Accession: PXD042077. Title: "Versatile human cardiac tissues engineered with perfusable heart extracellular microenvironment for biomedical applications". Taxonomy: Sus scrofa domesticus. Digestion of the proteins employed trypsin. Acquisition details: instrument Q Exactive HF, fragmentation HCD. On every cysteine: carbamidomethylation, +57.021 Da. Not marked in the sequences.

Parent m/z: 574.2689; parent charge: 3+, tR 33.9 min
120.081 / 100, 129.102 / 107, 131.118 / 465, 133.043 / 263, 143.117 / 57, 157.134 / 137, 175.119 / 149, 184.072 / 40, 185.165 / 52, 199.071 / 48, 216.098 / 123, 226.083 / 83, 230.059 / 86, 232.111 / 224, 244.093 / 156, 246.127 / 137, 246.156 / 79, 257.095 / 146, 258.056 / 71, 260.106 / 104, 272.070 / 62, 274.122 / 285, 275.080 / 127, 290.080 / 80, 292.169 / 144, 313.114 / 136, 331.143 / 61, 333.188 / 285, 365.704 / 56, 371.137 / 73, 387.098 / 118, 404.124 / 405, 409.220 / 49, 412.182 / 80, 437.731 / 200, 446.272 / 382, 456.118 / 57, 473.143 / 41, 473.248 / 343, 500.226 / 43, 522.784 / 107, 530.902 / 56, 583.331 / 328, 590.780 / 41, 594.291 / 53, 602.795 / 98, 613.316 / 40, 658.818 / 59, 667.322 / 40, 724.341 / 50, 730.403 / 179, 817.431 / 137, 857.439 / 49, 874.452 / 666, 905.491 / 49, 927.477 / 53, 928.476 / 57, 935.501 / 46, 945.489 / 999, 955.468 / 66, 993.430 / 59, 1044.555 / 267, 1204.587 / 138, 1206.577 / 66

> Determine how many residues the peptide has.
It contains 15 residues.

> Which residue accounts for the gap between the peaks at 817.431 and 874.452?
Delta = 57.021; match: glycine (G) (residue mass 57.021).

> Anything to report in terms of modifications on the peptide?
No.

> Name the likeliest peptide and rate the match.
LCNECVAGSFHLSAR 0.99

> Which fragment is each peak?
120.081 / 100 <imm F>, 129.102 / 107 <?>, 131.118 / 465 <?>, 133.043 / 263 <imm C(cam)>, 143.117 / 57 <?>, 157.134 / 137 <?>, 175.119 / 149 <y1+>, 184.072 / 40 <?>, 185.165 / 52 <?>, 199.071 / 48 <?>, 216.098 / 123 <internal AGS>, 226.083 / 83 <internal NE-H2O>, 230.059 / 86 <?>, 232.111 / 224 <internal CV-CO>, 244.093 / 156 <internal NE>, 246.127 / 137 <a2+>, 246.156 / 79 <y2+>, 257.095 / 146 <?>, 258.056 / 71 <?>, 260.106 / 104 <internal CV>, 272.070 / 62 <internal EC-H2O>, 274.122 / 285 <b2+>, 275.080 / 127 <internal CN>, 290.080 / 80 <internal EC>, 292.169 / 144 <y5++>, 313.114 / 136 <?>, 331.143 / 61 <internal CVA>, 333.188 / 285 <y3+>, 365.704 / 56 <y6++>, 371.137 / 73 <b3-NH3+>, 387.098 / 118 <?>, 404.124 / 405 <internal CNE>, 409.220 / 49 <y7++>, 412.182 / 80 <?>, 437.731 / 200 <y8++>, 446.272 / 382 <y4+>, 456.118 / 57 <?>, 473.143 / 41 <?>, 473.248 / 343 <y9++>, 500.226 / 43 <?>, 522.784 / 107 <y10++>, 530.902 / 56 <?>, 583.331 / 328 <y5+>, 590.780 / 41 <?>, 594.291 / 53 <y11-NH3++>, 602.795 / 98 <y11++>, 613.316 / 40 <?>, 658.818 / 59 <?>, 667.322 / 40 <y12++>, 724.341 / 50 <y13++>, 730.403 / 179 <y6+>, 817.431 / 137 <y7+>, 857.439 / 49 <?>, 874.452 / 666 <y8+>, 905.491 / 49 <?>, 927.477 / 53 <y9-H2O+>, 928.476 / 57 <y9-H2O+ isotope>, 935.501 / 46 <?>, 945.489 / 999 <y9+>, 955.468 / 66 <?>, 993.430 / 59 <?>, 1044.555 / 267 <y10+>, 1204.587 / 138 <y11+>, 1206.577 / 66 <?>